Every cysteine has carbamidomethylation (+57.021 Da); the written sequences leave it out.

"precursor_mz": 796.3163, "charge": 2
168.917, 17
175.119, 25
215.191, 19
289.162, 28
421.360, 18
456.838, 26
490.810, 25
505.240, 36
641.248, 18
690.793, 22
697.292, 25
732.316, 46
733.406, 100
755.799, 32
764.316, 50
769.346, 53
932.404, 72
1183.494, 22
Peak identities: y1 at 175.119; y2 at 289.162; y4 at 505.240; precursor-CH4SO^2 at 764.316; y6 at 769.346; y7 at 932.404; y10 at 1183.494
Interpretation: M[+15.9949]M[+15.9949]NGGHYTYSENR (almost certain)
Elemental formula: C64H94N20O24S2 | Error: -0.7 ppm | Explained intensity: 45% | Bonds covered: 6 of 12 | Protein: Parkinson disease protein 7 (PARK7, Q99497) | Location: 133-145 | Organism: Homo sapiens | Observed mass: 1590.618 Da

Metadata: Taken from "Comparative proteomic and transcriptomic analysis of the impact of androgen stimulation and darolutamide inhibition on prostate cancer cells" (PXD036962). Organism of origin: Homo sapiens. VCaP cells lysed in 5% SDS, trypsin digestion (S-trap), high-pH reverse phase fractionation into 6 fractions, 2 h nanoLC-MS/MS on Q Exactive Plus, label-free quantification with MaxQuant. Recorded for this sample: strain: VCaP; material: prostate cancer cell line. Peptides were generated by digestion with trypsin. How were the spectra acquired? On Q Exactive Plus, using HCD.